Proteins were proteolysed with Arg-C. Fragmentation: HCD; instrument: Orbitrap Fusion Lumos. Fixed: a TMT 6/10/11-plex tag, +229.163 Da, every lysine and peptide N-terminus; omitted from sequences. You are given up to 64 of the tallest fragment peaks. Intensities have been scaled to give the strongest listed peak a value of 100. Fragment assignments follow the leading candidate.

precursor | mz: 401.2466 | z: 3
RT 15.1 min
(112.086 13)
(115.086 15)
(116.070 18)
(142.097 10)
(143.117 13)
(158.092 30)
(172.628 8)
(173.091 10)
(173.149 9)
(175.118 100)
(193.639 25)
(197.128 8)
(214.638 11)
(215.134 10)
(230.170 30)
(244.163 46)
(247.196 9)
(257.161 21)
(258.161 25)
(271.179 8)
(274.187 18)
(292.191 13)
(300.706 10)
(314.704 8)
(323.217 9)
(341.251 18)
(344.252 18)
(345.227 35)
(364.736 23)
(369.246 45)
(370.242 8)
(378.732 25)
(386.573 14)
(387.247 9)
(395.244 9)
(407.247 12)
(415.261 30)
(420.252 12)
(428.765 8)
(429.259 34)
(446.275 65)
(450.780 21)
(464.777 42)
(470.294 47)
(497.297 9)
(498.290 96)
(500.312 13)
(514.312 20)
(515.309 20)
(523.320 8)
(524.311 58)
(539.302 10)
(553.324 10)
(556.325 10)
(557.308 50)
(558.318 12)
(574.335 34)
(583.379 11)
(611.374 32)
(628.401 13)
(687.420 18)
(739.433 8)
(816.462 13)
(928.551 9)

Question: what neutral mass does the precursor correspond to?
1200.718 Da. Working: subtract the proton mass 1.00728 from the m/z, then multiply by 3.

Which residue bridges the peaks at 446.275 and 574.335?
Subtraction gives 128.060, which matches the residue mass of glutamine (Q) (128.059).

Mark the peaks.
175.12,y1 +R
446.28,y4 +ALS
574.34,y5 +Q
687.42,y6 +L
816.46,y7 +E
193.64,b1(2+) +R
258.16,b2(2+) +E
628.40,b3 +L
314.70,b3(2+)
378.73,b4(2+) +Q
514.31,b7(2+) +ALS
158.09,y1-NH3
214.64,y4-H2O(2+)
556.33,y5-H2O
557.31,y5-NH3
498.29,b2-NH3
611.37,b3-NH3
739.43,b4-NH3
395.24,p-H2O(3+)
112.09,imm. R-NH3
230.17,intact tag

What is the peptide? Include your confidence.
RELQALSR
P(correct): 98%
Other candidates: none in contention